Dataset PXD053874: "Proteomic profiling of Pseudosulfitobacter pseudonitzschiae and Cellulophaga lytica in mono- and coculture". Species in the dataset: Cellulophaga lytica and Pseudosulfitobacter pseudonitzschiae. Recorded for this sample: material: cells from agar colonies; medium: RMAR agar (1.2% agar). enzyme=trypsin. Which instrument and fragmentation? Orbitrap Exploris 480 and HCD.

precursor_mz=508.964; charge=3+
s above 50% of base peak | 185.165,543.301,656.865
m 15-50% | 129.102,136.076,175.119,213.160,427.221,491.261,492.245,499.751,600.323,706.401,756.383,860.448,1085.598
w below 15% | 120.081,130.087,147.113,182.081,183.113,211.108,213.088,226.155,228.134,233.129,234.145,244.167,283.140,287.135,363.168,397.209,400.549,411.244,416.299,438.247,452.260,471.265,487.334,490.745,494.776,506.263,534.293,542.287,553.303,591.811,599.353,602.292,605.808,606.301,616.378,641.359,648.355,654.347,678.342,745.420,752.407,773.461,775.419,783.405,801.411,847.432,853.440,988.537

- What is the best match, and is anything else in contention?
  1) LVINPKDEEALKR (almost certain, 99%)

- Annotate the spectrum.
  175.12 = y1; 416.30 = y3; 487.33 = y4; 616.38 = y5; 745.42 = y6; 860.45 = y7; 988.54 = y8; 494.78 = y8^2; 1085.60 = y9; 543.30 = y9^2; 600.32 = y10^2; 400.55 = y10^3; 656.87 = y11^2; 438.25 = y11^3; 706.40 = y12^2; 471.27 = y12^3; 213.16 = b2; 599.35 = y5-NH3; 534.29 = y9-H2O^2; 591.81 = y10-NH3^2; 648.36 = y11-NH3^2; 185.17 = a2; 226.16 = int. PK; 228.13 = int. IN